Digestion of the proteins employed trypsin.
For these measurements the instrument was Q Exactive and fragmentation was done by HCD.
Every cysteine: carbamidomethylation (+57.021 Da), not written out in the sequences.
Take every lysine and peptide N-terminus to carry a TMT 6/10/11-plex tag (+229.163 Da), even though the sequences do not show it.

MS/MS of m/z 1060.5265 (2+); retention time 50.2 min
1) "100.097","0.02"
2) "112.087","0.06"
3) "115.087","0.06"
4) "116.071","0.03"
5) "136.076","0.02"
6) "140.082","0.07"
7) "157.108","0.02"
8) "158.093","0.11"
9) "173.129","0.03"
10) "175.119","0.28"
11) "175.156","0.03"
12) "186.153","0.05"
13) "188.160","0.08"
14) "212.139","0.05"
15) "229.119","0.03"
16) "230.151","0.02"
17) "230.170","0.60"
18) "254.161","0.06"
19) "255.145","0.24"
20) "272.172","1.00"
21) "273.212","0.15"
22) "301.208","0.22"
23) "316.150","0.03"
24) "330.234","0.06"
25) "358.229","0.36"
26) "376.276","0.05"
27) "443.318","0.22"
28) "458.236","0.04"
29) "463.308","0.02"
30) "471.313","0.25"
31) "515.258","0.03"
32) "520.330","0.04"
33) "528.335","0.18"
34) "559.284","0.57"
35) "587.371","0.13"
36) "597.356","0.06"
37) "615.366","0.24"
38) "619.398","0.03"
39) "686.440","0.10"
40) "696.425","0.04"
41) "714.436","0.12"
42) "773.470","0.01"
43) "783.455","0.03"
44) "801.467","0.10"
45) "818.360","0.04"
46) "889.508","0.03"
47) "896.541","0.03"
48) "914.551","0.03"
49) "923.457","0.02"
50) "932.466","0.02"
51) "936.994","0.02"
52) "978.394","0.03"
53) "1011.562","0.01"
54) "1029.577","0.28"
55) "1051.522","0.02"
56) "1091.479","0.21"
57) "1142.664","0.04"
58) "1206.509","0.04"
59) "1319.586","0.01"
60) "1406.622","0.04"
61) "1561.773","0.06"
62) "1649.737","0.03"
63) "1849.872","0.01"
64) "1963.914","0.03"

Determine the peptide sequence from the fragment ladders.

From precursor m/z 1060.5265 and charge 2+, the neutral mass comes to 2119.038 Da.

y ladder (C-terminus first), start = water + proton (19.018):
y1 175.119: +156.101 = R
y2 272.172: +97.053 = P
y 458.236: +186.064 = a gap that could be W, or A + D, or E + G
y 559.284: +101.048 = T
y 818.360: +259.076 = unidentified residues
y 978.394: +160.034 = C(+57.02)
y 1091.479: +113.085 = L/I
y 1206.509: +115.030 = D
y 1319.586: +113.077 = L/I
y 1406.622: +87.036 = S
y 1649.737: +243.115 = a gap that could be G + W, or R + S
Last y -> MH+ (whole peptide): 470.31 = a gap that could be L/I + Q, after taking off the terminal +229.16

Beginning at a proton (1.007), read the b ions from the N-terminus:
b1 301.208: +300.201 = A with the terminal +229.16
b2 358.229: +57.021 = G
b3 471.313: +113.084 = L/I
b4 528.335: +57.022 = G
b5 615.366: +87.031 = S
b6 714.436: +99.070 = V
b7 801.467: +87.031 = S
b8 914.551: +113.084 = L/I
b9 1029.577: +115.026 = D
b10 1142.664: +113.087 = L/I
b 1561.773: +419.109 = unidentified residues

Partial sequence: AGLGSVSLDLC<259.076>T<186.064>PR. L stands for leucine or isoleucine, which have the same mass.

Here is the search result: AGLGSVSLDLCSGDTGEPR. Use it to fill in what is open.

SGD accounts for the 259.076 gap (calc. 259.080).
GE accounts for the 186.064 gap (calc. 186.064).
Its calculated mass is 2119.042 Da, and the precursor gives 2119.038.

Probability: 0.99
What each peak is: {"y1": 175.119, "y2": 272.172, "y4": 458.236, "y5": 559.284, "y8": 818.360, "y9": 978.394, "y10": 1091.479, "y11": 1206.509, "y12": 1319.586, "y13": 1406.622, "y16": 1649.737, "b1": 301.208, "b2": 358.229, "b3": 471.313, "b4": 528.335, "b5": 615.366, "b6": 714.436, "b7": 801.467, "b8": 914.551, "b9": 1029.577, "b10": 1142.664, "b14": 1561.773, "y1-H2O": 157.108, "y1-NH3": 158.093, "y2-H2O": 254.161, "y2-NH3": 255.145, "b5-H2O": 597.356, "b6-H2O": 696.425, "b7-H2O": 783.455, "b8-H2O": 896.541, "b9-H2O": 1011.562, "a1": 273.212, "a2": 330.234, "a3": 443.318, "a5": 587.371, "a6": 686.440, "a7": 773.470, "prec-H2O(2+)": 1051.522, "internal LD": 229.119, "internal SLD": 316.150, "R-NH3 immonium": 112.087, "cleaved tag": 230.170}